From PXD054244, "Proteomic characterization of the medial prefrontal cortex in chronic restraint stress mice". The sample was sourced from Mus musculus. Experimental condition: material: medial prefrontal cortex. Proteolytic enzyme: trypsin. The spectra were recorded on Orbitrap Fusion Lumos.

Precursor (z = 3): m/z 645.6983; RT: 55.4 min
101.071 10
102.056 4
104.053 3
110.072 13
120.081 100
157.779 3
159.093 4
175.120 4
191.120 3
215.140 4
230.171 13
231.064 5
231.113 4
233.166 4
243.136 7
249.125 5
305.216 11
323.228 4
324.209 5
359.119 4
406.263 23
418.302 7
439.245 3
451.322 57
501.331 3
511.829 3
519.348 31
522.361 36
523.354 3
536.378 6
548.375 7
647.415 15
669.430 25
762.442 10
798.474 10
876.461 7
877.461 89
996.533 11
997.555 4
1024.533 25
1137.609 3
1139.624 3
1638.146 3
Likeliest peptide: (tmtpro)-TLQDDFLEFAK(tmtpro) (prob. 99%)
Theoretical neutral mass: 1934.0646 Da
Error: +4.4 ppm
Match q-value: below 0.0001
From protein: Protein SERAC1 (Serac1, Q3U213)
Location: 568-578
Protein's organism: Mus musculus
Labelled peaks: 451.322 y1 +K(tmtpro) | 522.361 y2 +A | 669.430 y3 +F | 798.474 y4 +E | 406.263 b1 +(tmtpro)-T | 519.348 b2 +L | 647.415 b3 +Q | 762.442 b4 +D | 877.461 b5 +D | 1024.533 b6 +F | 1137.609 b7 +L | 501.331 b2-H2O | 996.533 a6 | 215.140 int(LE-CO) | 231.064 int(DD) | 243.136 int(LE) | 101.071 imm(Q) | 102.056 imm(E) | 120.081 imm(F) | 305.216 intact tag